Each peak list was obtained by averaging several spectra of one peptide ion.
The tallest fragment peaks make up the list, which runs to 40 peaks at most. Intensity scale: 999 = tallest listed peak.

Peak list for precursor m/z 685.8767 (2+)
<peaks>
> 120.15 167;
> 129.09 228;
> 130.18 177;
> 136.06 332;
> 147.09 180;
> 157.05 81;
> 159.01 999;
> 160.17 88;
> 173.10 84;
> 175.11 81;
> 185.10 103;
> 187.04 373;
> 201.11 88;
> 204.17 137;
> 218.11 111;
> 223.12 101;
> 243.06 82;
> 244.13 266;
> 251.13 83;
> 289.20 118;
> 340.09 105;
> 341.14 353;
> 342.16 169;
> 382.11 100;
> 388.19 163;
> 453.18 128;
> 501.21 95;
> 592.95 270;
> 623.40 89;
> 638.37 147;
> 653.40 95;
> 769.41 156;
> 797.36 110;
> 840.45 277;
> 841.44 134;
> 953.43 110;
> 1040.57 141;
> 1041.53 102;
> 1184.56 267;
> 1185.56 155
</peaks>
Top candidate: SVGSSIAMHIVAAK
Reliability: 99%
Other possibilities: -
Share of listed intensity explained: 62% | Bonds covered: 12 of 13 | Species: Zea mays | Stretches of unproven order: S1-V2
Marked peaks:
147.09 → y1
218.11 → y2
289.20 → y3
388.19 → y4
501.21 → y5
638.37 → y6
769.41 → y7
840.45 → y8
953.43 → y9
1040.57 → y10
1184.56 → y12
592.95 → y12^2+
187.04 → b2
244.13 → b3
129.09 → y1-H2O
201.11 → y2-NH3
159.01 → a2
841.44 → y8 13C
1041.53 → y10 13C
1185.56 → y12 13C

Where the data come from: The biological source of the sample is Zea mays. Fragmentation = HCD. Low-resolution MS/MS; allow 0.5 m/z on fragment masses.